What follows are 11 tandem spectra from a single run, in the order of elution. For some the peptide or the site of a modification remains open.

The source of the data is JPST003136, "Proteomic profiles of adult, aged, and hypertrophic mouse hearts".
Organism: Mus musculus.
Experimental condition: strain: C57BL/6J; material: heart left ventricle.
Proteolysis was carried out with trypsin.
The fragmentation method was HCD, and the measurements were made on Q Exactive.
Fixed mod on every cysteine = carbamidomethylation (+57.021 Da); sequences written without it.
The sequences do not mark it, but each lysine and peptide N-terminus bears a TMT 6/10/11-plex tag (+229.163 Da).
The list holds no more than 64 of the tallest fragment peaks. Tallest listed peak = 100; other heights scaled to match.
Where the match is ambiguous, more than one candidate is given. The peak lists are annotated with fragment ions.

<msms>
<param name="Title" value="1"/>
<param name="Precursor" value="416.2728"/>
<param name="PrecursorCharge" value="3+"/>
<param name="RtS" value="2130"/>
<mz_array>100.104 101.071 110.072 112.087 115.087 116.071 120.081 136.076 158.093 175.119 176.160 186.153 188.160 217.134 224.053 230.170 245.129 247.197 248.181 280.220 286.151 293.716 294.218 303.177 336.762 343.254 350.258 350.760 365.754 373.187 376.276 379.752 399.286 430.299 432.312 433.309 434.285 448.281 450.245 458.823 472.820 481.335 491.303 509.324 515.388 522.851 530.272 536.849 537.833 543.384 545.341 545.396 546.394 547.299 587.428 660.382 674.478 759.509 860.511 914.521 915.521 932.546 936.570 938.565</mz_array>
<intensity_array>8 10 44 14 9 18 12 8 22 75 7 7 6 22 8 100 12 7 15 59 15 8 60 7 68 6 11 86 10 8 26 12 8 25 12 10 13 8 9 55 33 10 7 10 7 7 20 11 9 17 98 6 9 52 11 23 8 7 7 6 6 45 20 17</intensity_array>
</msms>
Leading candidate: none found

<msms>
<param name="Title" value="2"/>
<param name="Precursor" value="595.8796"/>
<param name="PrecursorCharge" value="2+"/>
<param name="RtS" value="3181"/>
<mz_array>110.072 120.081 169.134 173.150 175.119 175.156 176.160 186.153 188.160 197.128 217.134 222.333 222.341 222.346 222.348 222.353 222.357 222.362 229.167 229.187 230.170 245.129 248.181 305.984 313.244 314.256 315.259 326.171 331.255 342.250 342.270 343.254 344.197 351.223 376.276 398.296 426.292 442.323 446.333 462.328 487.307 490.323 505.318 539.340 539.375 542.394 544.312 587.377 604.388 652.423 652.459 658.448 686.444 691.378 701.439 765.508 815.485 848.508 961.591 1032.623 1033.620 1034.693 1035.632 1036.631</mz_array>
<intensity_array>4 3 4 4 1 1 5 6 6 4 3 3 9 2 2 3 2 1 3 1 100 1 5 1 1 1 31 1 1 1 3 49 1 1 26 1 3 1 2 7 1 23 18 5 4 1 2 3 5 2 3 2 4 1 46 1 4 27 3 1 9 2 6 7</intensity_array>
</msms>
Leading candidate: unknown

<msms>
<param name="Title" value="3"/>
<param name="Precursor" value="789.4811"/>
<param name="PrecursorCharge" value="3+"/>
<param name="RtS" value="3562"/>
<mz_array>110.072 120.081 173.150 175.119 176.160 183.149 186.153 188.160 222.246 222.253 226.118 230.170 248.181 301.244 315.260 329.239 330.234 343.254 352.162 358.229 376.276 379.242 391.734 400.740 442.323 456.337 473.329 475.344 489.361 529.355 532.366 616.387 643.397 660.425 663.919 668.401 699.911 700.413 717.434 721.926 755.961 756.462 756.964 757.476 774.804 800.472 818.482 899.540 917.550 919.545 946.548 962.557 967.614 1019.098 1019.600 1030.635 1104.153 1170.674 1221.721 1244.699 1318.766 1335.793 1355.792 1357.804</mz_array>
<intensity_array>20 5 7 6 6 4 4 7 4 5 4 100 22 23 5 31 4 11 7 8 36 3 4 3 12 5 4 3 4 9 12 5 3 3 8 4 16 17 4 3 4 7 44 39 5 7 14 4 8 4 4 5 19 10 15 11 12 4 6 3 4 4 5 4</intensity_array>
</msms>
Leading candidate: not identified

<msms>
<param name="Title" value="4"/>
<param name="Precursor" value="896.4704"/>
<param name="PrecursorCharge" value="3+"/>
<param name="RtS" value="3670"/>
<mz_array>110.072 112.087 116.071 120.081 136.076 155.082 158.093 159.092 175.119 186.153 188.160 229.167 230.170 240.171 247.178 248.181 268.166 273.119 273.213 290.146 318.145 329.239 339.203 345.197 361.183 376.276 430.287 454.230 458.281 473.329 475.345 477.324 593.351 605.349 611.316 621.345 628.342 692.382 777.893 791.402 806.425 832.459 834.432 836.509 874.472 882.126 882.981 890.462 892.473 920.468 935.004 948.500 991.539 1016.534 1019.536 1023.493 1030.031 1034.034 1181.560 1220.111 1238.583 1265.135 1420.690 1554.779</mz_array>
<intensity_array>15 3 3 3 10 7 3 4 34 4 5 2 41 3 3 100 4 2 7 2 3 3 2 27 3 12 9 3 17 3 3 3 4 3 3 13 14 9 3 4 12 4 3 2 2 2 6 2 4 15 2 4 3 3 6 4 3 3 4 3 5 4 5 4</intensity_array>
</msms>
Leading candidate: none found

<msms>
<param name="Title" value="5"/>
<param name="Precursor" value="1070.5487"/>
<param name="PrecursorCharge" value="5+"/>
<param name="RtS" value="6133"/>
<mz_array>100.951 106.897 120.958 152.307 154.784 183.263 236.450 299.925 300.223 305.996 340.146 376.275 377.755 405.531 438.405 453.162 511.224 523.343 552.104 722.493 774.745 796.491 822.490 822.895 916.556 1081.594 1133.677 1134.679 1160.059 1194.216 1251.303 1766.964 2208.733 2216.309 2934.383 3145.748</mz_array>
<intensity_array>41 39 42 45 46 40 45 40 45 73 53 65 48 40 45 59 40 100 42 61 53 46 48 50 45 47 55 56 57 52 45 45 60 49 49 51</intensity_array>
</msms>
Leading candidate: no peptide assigned

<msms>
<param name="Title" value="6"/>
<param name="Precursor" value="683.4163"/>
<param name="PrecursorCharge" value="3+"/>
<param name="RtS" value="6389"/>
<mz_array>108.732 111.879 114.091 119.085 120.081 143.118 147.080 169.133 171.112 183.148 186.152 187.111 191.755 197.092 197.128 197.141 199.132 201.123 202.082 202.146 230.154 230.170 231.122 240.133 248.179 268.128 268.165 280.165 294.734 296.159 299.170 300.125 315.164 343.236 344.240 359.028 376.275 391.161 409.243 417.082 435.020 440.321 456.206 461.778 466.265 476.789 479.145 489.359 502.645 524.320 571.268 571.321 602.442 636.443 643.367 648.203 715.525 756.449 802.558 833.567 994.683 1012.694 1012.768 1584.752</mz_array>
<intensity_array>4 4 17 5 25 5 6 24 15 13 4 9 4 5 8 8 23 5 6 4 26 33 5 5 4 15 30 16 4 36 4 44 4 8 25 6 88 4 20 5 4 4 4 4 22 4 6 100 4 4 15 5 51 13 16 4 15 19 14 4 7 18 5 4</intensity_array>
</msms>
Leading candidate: not identified

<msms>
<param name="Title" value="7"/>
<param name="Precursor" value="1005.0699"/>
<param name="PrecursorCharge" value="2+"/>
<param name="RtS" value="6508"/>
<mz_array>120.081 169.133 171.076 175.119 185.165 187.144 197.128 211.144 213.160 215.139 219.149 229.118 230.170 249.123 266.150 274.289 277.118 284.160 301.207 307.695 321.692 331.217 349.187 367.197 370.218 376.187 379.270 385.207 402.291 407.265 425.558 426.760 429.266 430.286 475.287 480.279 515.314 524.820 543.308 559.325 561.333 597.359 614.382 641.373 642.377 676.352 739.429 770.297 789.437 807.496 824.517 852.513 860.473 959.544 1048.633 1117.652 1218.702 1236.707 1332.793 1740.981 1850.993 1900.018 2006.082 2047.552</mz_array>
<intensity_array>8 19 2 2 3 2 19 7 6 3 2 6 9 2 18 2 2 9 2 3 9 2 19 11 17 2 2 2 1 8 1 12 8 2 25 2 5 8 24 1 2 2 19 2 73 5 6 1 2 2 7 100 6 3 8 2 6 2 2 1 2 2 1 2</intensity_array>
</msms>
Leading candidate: no confident match

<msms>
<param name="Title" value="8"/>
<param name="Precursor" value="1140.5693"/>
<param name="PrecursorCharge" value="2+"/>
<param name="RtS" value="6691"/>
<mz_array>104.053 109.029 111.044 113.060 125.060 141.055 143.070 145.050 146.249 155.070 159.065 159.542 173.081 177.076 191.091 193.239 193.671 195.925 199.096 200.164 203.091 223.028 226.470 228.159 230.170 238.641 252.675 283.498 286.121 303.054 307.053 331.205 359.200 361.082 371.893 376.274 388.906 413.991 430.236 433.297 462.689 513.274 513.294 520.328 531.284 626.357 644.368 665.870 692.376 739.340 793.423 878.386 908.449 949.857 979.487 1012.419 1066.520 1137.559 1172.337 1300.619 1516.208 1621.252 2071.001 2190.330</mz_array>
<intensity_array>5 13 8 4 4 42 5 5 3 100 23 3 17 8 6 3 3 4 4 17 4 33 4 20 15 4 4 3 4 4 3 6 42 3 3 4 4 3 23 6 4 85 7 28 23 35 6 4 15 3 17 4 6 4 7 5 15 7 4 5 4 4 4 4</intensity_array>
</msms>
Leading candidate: no peptide assigned

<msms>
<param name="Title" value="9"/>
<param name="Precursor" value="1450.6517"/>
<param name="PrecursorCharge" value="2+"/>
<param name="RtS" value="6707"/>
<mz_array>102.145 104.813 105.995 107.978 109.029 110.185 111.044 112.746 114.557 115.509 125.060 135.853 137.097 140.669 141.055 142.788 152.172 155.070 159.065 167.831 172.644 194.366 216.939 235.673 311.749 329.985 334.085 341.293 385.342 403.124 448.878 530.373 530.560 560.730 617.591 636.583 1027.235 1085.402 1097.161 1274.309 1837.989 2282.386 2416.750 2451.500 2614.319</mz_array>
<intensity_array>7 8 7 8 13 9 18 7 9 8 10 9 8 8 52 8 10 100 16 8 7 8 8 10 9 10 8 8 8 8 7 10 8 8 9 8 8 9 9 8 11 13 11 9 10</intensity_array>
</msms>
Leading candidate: unassigned

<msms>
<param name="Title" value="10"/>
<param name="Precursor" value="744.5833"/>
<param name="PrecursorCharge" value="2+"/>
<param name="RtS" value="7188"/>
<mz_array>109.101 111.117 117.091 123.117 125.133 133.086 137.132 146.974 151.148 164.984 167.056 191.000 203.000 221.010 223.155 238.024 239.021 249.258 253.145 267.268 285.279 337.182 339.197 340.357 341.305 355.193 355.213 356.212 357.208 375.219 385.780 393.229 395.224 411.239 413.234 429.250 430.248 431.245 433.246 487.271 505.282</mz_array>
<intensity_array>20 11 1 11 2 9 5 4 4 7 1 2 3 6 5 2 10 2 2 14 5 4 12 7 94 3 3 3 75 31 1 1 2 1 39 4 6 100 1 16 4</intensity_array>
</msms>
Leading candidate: no reliable match

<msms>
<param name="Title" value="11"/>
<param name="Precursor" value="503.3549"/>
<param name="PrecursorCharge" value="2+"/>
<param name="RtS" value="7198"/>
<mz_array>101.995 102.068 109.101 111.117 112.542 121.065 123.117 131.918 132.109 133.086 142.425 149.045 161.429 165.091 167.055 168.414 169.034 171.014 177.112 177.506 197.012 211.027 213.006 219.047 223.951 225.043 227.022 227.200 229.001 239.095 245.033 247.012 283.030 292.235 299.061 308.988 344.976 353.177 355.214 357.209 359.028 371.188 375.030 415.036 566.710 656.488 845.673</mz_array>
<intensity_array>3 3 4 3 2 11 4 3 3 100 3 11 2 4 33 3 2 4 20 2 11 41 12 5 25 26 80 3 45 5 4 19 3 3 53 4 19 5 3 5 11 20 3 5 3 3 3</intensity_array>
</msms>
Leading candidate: no peptide assigned